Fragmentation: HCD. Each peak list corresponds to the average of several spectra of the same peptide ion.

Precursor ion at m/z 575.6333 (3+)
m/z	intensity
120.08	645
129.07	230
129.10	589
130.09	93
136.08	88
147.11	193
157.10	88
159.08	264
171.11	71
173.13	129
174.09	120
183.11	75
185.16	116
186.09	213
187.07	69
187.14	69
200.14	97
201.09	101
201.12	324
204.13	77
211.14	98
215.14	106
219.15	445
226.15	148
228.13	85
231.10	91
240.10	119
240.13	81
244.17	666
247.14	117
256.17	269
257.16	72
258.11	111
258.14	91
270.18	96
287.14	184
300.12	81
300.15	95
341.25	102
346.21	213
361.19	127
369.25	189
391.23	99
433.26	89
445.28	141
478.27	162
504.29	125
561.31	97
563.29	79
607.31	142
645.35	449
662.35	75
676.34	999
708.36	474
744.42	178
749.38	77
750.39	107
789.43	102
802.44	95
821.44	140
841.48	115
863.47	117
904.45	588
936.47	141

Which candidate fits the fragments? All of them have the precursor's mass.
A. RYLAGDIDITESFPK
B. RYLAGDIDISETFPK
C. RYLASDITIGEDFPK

Chosen: A (RYLAGDIDITESFPK). Number of matched b and y ions: 14 for A, 12 for B and 5 for C.

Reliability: near certain, 99%
Marked peaks: 147.11 [y1] | 244.17 [y2] | 391.23 [y3] | 478.27 [y4] | 607.31 [y5] | 708.36 [y6] | 821.44 [y7] | 936.47 [y8] | 433.26 [b3] | 504.29 [b4] | 561.31 [b5] | 676.34 [b6] | 789.43 [b7] | 904.45 [b8] | 129.10 [y1-H2O] | 130.09 [y1-NH3] | 226.15 [y2-H2O] | 129.07 [internal AG] | 187.14 [internal IT-CO] | 215.14 [internal IT] | 231.10 [internal TE] | 120.08 [immonium F] | 136.08 [immonium Y]